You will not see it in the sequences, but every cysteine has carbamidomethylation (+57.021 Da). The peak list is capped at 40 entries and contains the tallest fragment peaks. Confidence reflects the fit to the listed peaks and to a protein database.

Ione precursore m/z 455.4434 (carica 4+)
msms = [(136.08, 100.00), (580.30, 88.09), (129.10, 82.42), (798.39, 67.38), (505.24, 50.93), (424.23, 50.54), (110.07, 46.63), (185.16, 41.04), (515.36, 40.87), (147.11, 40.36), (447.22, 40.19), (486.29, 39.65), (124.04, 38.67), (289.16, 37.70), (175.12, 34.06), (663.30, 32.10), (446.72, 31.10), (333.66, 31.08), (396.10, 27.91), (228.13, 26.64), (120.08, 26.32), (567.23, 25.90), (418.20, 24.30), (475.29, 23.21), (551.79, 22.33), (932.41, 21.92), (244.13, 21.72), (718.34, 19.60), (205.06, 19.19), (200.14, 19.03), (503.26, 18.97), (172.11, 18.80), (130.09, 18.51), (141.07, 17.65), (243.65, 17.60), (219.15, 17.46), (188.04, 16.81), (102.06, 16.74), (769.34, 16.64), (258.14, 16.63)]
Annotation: Imm-E = 102.06 | Imm-H = 110.07 | Imm-Y = 136.08 | y1 = 175.12 | b2 = 244.13 | y2 = 289.16 | y3 = 418.20 | y4 = 505.24 | b10-H2O^2 = 567.23 | y6 = 769.34 | y7 = 932.41
Best candidate: DKMM[Oxidation]NGGHYTYSENR
Estimated probability: 0.60
Not ruled out: DKM[Oxidation]MNGGHYTYSENR (prob. 0.40)
Positional isomers that this scan does not fully resolve.
Source protein: Parkinson disease protein 7 (PARK7, Q99497)
Taxon: Homo sapiens

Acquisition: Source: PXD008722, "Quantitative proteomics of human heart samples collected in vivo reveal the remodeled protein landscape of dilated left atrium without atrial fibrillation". The origin of the sample is Homo sapiens. Conditions of this sample: material: right atrium biopsy; clinical group: mitral valve regurgitation; fraction: 11. Enzyme used for proteolysis: trypsin. Fragmentation was carried out by HCD, with Q Exactive as the instrument.